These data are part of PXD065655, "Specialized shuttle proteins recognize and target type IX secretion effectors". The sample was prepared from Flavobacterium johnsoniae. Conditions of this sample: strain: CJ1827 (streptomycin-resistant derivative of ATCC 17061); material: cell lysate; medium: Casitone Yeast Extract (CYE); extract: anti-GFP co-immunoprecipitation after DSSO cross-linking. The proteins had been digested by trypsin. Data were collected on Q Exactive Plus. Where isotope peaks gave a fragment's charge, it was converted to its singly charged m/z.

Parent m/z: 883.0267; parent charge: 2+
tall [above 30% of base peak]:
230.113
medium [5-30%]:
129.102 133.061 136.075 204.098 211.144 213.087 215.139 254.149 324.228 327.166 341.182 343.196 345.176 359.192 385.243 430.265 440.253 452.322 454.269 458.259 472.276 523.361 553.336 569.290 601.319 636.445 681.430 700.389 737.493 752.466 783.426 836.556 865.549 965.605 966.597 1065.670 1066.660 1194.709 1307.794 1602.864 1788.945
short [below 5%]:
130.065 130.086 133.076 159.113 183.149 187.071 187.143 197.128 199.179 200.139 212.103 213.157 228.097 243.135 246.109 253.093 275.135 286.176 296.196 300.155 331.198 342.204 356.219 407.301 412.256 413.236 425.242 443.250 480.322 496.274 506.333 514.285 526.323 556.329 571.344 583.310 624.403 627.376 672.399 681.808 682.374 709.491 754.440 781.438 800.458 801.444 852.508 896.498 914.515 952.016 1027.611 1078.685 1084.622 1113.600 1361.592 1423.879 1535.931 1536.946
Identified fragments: y1 = 133.061 | a2 = 159.113 | int(PI-CO) = 183.149 | int(TI-CO) = 187.143 | int(TI-H2O) = 197.128 | int(AK) = 200.139 | int(PI) = 211.144 | y2-H2O = 212.103 | y2-NH3 = 213.087 | int(TI) = 215.139 | int(SGT-H2O) = 228.097 | y2 = 230.113 | int(LE) = 243.135 | int(SGT) = 246.109 | int(TLA) = 286.176 | int(PIL) = 324.228 | b4-H2O = 327.166 | int(LEV) = 342.204 | y3 = 343.196 | b4 = 345.176 | int(ILE) = 356.219 | int(SGTI) = 359.192 | int(GTIL) = 385.243 | a5 = 430.265 | b5-H2O = 440.253 | int(LEVT) = 443.250 | int(KPIL) = 452.322 | b5 = 458.259 | y5 = 553.336 | b6 = 571.344 | y6 = 681.430 | b7-H2O = 682.374 | b7 = 700.389 | y7 = 752.466 | b8-H2O = 781.438 | y8 = 865.549 | y9 = 966.597 | y10 = 1065.670 | b11 = 1084.622 | y11 = 1194.709 | y12 = 1307.794 | b15 = 1535.931 | b15 iso1 = 1536.946
Proposed sequence: VSGTILEVTLAKPILPN (0.99)
Modified residues: none | Formula: C81H141N19O24 | Matched intensity: 63% | Bond coverage: 12 of 16 | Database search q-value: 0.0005 | Neutral mass: 1764.039 Da